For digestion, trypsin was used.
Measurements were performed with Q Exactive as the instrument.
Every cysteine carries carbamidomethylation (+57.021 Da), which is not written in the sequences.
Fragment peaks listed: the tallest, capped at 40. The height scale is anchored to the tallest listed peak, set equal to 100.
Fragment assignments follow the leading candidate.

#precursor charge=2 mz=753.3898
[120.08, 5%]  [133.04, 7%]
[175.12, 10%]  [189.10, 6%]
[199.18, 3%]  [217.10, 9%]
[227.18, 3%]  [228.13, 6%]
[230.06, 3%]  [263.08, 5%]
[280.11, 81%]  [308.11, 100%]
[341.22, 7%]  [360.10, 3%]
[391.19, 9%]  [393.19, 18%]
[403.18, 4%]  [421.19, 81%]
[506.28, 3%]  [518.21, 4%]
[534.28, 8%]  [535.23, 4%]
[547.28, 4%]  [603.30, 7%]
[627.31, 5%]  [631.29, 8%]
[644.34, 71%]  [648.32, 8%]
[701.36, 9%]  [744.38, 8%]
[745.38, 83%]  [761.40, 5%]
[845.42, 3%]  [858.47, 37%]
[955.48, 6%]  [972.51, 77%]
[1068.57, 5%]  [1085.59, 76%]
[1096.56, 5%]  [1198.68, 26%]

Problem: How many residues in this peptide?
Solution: A total of 13 residues.

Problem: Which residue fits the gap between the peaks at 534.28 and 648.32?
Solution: gap=114.04; residue=asparagine (N); residue mass=114.04

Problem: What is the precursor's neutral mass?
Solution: The value is 1504.765 Da, the product of (m/z − 1.00728) and 2.

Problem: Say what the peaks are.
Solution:
175.12 → y1
391.19 → y3
547.28 → y5
644.34 → y6
745.38 → y7
858.47 → y8
972.51 → y9
1085.59 → y10
1198.68 → y11
308.11 → b2
421.19 → b3
534.28 → b4
648.32 → b5
761.40 → b6
627.31 → y6-NH3
955.48 → y9-NH3
1068.57 → y10-NH3
403.18 → b3-H2O
631.29 → b5-NH3
845.42 → b7-NH3
133.04 → a1
280.11 → a2
393.19 → a3
506.28 → a4
199.18 → int IL-CO
227.18 → int IL
228.13 → int LN
341.22 → int ILN
120.08 → immonium F

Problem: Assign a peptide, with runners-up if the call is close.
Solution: CFILNITPGVSER 99%